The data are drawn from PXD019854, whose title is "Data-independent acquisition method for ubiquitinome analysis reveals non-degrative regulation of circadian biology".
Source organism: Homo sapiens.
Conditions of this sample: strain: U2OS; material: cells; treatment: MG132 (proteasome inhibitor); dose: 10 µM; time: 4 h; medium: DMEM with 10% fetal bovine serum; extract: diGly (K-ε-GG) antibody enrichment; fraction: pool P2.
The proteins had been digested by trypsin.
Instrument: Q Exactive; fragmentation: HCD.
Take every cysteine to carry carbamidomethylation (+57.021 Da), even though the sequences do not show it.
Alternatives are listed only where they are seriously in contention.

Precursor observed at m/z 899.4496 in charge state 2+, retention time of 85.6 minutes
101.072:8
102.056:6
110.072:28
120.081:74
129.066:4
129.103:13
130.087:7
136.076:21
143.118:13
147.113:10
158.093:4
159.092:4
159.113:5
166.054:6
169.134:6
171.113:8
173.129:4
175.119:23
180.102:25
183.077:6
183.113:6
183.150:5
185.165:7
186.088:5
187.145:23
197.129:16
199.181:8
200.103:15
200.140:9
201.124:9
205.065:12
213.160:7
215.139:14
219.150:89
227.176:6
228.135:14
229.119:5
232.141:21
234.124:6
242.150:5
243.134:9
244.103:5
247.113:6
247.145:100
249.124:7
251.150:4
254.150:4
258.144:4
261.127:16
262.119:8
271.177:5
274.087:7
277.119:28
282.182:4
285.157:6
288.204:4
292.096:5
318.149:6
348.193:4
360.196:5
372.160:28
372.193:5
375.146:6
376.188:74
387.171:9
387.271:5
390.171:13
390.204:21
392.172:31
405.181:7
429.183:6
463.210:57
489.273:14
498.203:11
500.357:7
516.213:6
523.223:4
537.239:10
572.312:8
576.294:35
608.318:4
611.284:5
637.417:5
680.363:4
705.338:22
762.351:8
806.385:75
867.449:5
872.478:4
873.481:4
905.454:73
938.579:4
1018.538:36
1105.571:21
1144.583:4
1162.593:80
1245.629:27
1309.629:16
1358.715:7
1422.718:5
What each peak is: 175.119 is y(1) +R, 232.141 is y(2) +G, 392.172 is y(3) +C, 463.210 is y(4) +A, 576.294 is y(5) +I, 705.338 is y(6) +E, 806.385 is y(7) +T, 905.454 is y(8) +V, 1018.538 is y(9) +I, 1105.571 is y(10) +S, 1162.593 is y(11) +G, 1309.629 is y(12) +M[+15.9949], 1422.718 is y(13) +L, 247.145 is b(2) +VF, 376.188 is b(3) +E, 489.273 is b(4) +L, 158.093 is y(1)-NH3, 375.146 is y(3)-NH3, 1144.583 is y(11)-H2O, 1245.629 is y(12)-CH4SO, 1358.715 is y(13)-CH4SO, 572.312 is b(5)-CH4SO, 762.351 is b(7)-H2O, 219.150 is a(2), 348.193 is a(3), 867.449 is precursor-CH4SO(2+), 173.129 is internal SI-CO, 183.113 is internal SI-H2O, 185.165 is internal IV-CO, 201.124 is internal SI, 205.065 is internal M[+15.9949]G, 213.160 is internal IV, 215.139 is internal EL-CO, 243.134 is internal EL, 249.124 is internal FE-CO, 258.144 is internal GSI, 261.127 is internal LM[+15.9949], 274.087 is internal M[+15.9949]GS-H2O, 277.119 is internal FE, 292.096 is internal M[+15.9949]GS, 318.149 is internal LM[+15.9949]G, 372.160 is internal ELM[+15.9949]-H2O, 372.193 is internal FEL-H2O, 390.171 is internal ELM[+15.9949], 390.204 is internal FEL, 405.181 is internal LM[+15.9949]GS, 537.239 is internal FELM[+15.9949], 102.056 is Imm-E, 120.081 is Imm-F
Sequences that fit:
  VFELM[+15.9949]GSIVTEIACGR 99%
Mods: oxidation on M5; Chemical formula: C77H128N20O25S2; Monoisotopic mass: 1796.8801 Da; Error: +2.5 ppm; Intensity explained: 74%; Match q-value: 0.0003; Organism: Homo sapiens; Precursor neutral mass: 1796.885 Da; Order not shown by the fragments: V1-F2